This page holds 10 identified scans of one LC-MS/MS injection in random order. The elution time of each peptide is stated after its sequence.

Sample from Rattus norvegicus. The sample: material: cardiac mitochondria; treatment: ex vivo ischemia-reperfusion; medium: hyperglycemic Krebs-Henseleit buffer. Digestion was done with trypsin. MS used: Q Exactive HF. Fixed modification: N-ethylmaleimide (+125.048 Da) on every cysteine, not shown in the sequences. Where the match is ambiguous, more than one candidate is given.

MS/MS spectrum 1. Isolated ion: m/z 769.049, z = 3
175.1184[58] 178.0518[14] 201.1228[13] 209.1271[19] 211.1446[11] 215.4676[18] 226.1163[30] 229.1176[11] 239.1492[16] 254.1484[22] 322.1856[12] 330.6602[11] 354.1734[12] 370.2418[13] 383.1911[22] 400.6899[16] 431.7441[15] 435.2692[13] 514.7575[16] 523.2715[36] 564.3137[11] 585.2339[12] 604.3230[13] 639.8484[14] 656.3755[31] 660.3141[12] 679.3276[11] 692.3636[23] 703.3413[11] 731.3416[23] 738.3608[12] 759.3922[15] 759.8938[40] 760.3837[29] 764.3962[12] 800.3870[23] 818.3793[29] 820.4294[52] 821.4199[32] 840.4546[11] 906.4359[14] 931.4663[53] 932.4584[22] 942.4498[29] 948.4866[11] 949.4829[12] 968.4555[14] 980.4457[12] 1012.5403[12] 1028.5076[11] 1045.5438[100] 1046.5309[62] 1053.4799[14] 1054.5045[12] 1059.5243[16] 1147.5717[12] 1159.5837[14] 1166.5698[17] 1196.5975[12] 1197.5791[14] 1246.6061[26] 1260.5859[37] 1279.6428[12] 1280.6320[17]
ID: IRENM[Oxidation]ASLQSNPQQQELFR 99%
Assigned peaks:
y1 +R: 175.12
y2 +F: 322.19
y3 +L: 435.27
y4 +E: 564.31
y5 +Q: 692.36
y6 +Q: 820.43
y7 +Q: 948.49
y8 +P: 1045.54
y8^2+: 523.27
y9 +N: 1159.58
y10 +S: 1246.61
b5: 660.31
b5^2+: 330.66
b6 +A: 731.34
b7 +S: 818.38
b8 +L: 931.47
b9 +Q: 1059.52
b11 +SN: 1260.59
b12^2+ +P: 679.33
y8-17: 1028.51
y8-17^2+: 514.76
b7-18^2+: 400.69
b11-64: 1196.60
internal SL: 201.12
internal PQ: 226.12
internal PQQ: 354.17
y7 M+1: 949.48
tR = 41.1 min

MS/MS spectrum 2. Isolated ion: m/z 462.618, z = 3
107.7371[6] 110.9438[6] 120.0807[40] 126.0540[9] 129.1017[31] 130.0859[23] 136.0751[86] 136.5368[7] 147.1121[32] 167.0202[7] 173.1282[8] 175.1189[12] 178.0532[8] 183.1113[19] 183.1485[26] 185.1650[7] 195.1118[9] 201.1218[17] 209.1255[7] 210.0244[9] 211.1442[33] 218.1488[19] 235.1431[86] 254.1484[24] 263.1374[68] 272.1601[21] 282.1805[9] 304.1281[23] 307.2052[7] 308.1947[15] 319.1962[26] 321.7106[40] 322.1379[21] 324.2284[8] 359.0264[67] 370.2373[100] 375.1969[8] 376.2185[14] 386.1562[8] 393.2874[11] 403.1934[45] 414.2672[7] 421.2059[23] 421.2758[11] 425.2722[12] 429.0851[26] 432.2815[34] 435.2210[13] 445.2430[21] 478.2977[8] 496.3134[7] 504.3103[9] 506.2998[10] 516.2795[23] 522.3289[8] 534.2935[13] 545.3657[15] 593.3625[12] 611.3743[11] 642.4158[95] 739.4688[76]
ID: YVISAIPPILTAK 99%
Assigned peaks:
y1 +K: 147.11
y2 +A: 218.15
y3 +T: 319.20
y4 +L: 432.28
y5 +I: 545.37
y6 +P: 642.42
y6^2+: 321.71
y7 +P: 739.47
y7^2+: 370.24
b2 +YV: 263.14
b3 +I: 376.22
b5 +SA: 534.29
y1-18: 129.10
y1-17: 130.09
y2-17: 201.12
y4-18: 414.27
b4-18: 445.24
b5-18: 516.28
a2: 235.14
internal IP-28: 183.15
internal PP: 195.11
internal IP: 211.14
internal ISA-18: 254.15
internal ISA: 272.16
internal AIP: 282.18
internal IPP: 308.19
internal PIL: 324.23
internal IPPI: 421.28
internal PILT: 425.27
internal PILTA: 496.31
internal PPILT: 522.33
internal PPILTA: 593.36
imm Y: 136.08
tR = 78.6 min

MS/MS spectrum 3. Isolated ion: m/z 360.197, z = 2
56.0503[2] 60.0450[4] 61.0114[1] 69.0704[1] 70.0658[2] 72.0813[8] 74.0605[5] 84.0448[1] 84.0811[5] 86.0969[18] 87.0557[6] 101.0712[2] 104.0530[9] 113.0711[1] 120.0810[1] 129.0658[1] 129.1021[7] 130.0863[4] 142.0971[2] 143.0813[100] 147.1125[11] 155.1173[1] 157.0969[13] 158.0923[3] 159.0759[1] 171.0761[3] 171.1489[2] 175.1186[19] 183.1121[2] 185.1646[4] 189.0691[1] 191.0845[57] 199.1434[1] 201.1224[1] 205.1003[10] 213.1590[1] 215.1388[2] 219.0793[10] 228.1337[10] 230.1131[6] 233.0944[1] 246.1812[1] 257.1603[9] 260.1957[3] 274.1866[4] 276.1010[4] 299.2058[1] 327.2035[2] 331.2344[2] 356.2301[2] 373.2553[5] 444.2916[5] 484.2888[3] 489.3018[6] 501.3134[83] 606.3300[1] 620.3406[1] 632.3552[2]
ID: SMGAVVR 99%
Assigned peaks:
y1 +R: 175.12
y2 +V: 274.19
y3 +V: 373.26
y4 +A: 444.29
y5 +G: 501.31
y6 +M: 632.36
b2 +SM: 219.08
b3 +G: 276.10
y1-17: 158.09
y2-17: 257.16
y3-17: 356.23
y5-17: 484.29
a1: 60.05
a2: 191.08
internal GA-28: 101.07
internal GA: 129.07
internal VV-28: 171.15
internal MG: 189.07
internal VV: 199.14
internal GAV: 228.13
internal GAVV: 327.20
imm V: 72.08
imm M: 104.05
tR = 15.3 min

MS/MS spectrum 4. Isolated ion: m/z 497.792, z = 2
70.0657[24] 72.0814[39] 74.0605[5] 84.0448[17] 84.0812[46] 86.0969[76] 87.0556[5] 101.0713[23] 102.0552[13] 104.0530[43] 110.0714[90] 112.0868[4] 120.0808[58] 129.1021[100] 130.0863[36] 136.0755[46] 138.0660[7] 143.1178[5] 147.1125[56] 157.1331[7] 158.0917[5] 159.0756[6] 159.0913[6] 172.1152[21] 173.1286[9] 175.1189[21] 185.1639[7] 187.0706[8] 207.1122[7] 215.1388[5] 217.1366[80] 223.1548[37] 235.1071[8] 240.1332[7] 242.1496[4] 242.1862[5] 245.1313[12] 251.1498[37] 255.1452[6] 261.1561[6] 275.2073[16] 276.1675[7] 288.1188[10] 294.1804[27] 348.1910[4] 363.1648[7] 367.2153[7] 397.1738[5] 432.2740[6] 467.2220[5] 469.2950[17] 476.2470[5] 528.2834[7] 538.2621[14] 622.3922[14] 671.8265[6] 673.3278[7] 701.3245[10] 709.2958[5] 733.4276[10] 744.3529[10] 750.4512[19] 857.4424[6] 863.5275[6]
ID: MLQSFIKK 99%
Assigned peaks:
y1 +K: 147.11
y2 +K: 275.21
y5 +SFI: 622.39
y6 +Q: 750.45
y7 +L: 863.53
y7^2+: 432.27
b2 +ML: 245.13
y1-18: 129.10
y1-17: 130.09
y6-17: 733.43
y6-17^2+: 367.22
a2: 217.14
internal SFI: 348.19
internal QSF: 363.16
internal LQSF: 476.25
imm Q-17: 84.04
imm K-17: 84.08
imm L/I: 86.10
imm Q: 101.07
imm M: 104.05
imm F: 120.08
Another precursor seems to contribute: HLTDAYFK/2 at m/z 497.75, with b2 251.15, y2 294.18, b4 467.22, y4 528.28, b5 538.26, b6 701.32, y6 744.35, y7 857.44
tR = 28.5 min

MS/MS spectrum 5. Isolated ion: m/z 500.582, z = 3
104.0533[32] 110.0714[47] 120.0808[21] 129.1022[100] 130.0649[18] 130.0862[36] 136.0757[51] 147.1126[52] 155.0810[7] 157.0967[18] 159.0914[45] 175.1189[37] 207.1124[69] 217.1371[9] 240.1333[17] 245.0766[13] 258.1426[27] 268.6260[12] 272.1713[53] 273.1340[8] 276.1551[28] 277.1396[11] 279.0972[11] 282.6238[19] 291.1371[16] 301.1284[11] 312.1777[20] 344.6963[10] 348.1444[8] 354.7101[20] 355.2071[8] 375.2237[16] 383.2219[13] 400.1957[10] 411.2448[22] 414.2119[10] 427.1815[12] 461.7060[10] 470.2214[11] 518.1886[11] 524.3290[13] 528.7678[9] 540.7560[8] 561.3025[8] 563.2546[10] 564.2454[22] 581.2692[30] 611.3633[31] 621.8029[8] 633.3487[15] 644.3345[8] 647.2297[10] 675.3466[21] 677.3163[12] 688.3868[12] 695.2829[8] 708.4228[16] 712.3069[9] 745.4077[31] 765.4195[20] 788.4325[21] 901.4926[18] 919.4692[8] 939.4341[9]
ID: KEGEHMINWVEK 99%
Assigned peaks:
y1 +K: 147.11
y2 +E: 276.16
y3 +V: 375.22
y4 +W: 561.30
y5 +N: 675.35
y6 +I: 788.43
y7 +M: 919.47
y8^2+ +H: 528.77
y10^2+ +GE: 621.80
b2 +KE: 258.14
b5 +GEH: 581.27
b5^2+: 291.14
b6 +M: 712.31
b8 +IN: 939.43
b8^2+: 470.22
b9^2+ +W: 563.25
b11^2+ +VE: 677.32
y1-18: 129.10
y1-17: 130.09
b2-18: 240.13
b4-17: 427.18
b5-17: 564.25
b5-17^2+: 282.62
b6-17: 695.28
b6-17^2+: 348.14
b8-17^2+: 461.71
internal NW-28: 273.13
internal NW: 301.13
internal NWV: 400.20
internal INW: 414.21
imm M: 104.05
imm H: 110.07
imm W: 159.09
tR = 28.5 min

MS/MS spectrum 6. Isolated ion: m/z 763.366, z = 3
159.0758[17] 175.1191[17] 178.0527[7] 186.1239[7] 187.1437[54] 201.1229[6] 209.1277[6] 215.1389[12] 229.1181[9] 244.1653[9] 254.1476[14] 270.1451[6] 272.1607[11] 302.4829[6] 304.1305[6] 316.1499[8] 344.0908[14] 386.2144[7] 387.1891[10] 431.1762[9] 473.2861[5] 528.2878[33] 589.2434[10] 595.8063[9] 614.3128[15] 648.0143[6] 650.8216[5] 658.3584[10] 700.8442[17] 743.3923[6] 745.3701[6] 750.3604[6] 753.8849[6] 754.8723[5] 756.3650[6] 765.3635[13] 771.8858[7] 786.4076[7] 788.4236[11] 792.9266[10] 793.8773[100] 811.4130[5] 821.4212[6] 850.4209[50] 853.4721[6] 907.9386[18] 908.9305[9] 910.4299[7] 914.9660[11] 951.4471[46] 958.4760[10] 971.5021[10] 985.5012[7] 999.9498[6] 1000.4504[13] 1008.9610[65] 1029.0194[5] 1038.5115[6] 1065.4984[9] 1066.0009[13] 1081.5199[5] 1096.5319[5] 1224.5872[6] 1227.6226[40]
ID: SAIDSDIGETEDVQAGGTRGPGR 99%
Assigned peaks:
y1 +R: 175.12
y4 +GPG: 386.21
y11^2+: 528.29
y14^2+ +TED: 700.84
y15^2+ +E: 765.36
y16^2+ +G: 793.88
y17^2+ +I: 850.42
y18^2+ +D: 907.94
y19^2+ +S: 951.45
y20^2+ +D: 1008.96
y21^2+ +I: 1065.50
b2 +SA: 159.08
b3 +I: 272.16
b4 +D: 387.19
b6 +SD: 589.24
y9-17: 811.41
y15-18^2+: 756.37
y20-18^2+: 999.95
y20-17^2+: 1000.45
b3-18: 254.15
a3: 244.17
internal ID-28: 201.12
internal ID: 229.12
internal IDS: 316.15
internal IDSD: 431.18
y21^2+ M+1: 1066.00
tR = 37.5 min

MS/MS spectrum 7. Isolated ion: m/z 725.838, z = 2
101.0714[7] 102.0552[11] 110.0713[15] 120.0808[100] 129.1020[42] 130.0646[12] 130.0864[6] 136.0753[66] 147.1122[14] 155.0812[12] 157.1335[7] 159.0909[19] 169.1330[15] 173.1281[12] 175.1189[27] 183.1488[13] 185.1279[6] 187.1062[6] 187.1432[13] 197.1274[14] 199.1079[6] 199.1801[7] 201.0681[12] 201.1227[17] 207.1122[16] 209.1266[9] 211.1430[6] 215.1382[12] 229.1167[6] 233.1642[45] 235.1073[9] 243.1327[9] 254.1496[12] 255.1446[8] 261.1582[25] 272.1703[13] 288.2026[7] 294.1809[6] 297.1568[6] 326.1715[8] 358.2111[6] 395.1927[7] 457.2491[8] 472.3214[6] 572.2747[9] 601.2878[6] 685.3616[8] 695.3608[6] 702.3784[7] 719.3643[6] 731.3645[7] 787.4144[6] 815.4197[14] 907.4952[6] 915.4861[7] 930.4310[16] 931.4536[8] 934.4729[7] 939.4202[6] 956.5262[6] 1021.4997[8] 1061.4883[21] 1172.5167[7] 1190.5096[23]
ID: FLEMCDDLLAR 99%
Assigned peaks:
y1 +R: 175.12
y4 +LLA: 472.32
y5^2+ +D: 294.18
y6 +D: 702.38
y7 +C: 930.43
y8 +M: 1061.49
y9 +E: 1190.51
b2 +FL: 261.16
y6-17: 685.36
y9-18: 1172.52
a2: 233.16
imm E: 102.06
imm F: 120.08
tR = 82.0 min

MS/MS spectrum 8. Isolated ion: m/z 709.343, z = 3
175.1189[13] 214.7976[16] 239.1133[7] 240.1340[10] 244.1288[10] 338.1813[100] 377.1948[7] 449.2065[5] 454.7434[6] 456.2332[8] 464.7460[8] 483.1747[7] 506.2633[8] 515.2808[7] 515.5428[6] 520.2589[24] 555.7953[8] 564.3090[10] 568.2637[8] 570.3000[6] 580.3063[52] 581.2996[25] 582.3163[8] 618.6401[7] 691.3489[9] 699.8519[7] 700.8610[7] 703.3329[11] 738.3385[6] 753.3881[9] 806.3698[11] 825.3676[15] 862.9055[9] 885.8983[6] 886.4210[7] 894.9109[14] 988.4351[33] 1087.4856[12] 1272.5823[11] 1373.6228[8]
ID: SGEKITHTGQVYDEKDYR 99%
Assigned peaks:
y1 +R: 175.12
y2 +Y: 338.18
y4 +KD: 581.30
y6 +DE: 825.37
y7 +Y: 988.44
y8 +V: 1087.49
y10 +GQ: 1272.58
y11 +T: 1373.62
y13^2+ +TH: 806.37
y14^2+ +I: 862.91
b5: 515.28
b7 +TH: 753.39
b7^2+: 377.19
b9^2+ +TG: 456.23
b10^2+ +Q: 520.26
b16^2+: 894.91
b16-18^2+: 885.90
b16-17^2+: 886.42
p-18^3+: 703.33
internal TH: 239.11
internal KD: 244.13
tR = 15.6 min

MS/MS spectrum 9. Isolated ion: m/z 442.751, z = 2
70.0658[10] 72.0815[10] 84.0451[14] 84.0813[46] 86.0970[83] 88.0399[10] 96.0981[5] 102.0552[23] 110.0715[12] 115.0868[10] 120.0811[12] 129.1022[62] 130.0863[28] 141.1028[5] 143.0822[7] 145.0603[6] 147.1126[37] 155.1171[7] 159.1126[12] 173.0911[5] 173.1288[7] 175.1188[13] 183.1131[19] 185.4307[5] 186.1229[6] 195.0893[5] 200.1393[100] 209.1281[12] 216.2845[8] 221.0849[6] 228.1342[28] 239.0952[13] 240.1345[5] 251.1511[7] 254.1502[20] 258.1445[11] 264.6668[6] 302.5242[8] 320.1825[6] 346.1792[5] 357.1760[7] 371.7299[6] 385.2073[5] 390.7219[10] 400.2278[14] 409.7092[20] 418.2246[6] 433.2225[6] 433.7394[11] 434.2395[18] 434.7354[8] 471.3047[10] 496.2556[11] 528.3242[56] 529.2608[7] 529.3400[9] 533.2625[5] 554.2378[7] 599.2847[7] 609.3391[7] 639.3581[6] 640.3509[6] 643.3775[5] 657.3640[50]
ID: NLEGPARK 90%
Assigned peaks:
y1 +K: 147.11
y4 +PAR: 471.30
y5 +G: 528.32
y5^2+: 264.67
y6 +E: 657.36
b2 +NL: 228.13
b3 +E: 357.18
y1-18: 129.10
y1-17: 130.09
y6-18: 639.36
y6-18^2+: 320.18
a2: 200.14
p-17^2+: 434.24
imm P: 70.07
imm E-18: 84.05
imm K-17: 84.08
imm L/I: 86.10
imm E: 102.06
tR = 5.5 min

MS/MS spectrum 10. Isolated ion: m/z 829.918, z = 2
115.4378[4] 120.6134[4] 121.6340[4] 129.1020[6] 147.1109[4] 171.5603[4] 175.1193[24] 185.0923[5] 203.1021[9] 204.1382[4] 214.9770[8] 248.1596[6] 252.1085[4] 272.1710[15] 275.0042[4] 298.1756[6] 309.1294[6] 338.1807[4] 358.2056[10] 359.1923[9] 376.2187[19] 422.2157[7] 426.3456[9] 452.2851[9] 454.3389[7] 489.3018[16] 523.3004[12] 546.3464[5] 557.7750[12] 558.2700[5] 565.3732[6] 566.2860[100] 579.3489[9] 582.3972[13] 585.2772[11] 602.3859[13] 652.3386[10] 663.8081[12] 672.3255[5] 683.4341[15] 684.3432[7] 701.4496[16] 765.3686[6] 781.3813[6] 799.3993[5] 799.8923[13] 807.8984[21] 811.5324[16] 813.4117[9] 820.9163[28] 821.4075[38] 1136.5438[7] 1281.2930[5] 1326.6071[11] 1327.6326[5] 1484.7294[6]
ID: TTLPDGHREEGKYR 99%
Assigned peaks:
y1 +R: 175.12
y2 +Y: 338.18
y4 +GK: 523.30
y5 +E: 652.34
y6 +E: 781.38
y9^2+ +GHR: 566.29
y11^2+ +PD: 672.33
b2 +TT: 203.10
b6: 585.28
b10: 1136.54
b13 +GKY: 1484.73
y9-17^2+: 557.78
y11-17: 1326.61
y11-17^2+: 663.81
b2-18: 185.09
b3-18: 298.18
p-18^2+: 820.92
p-17^2+: 821.41
tR = 10.0 min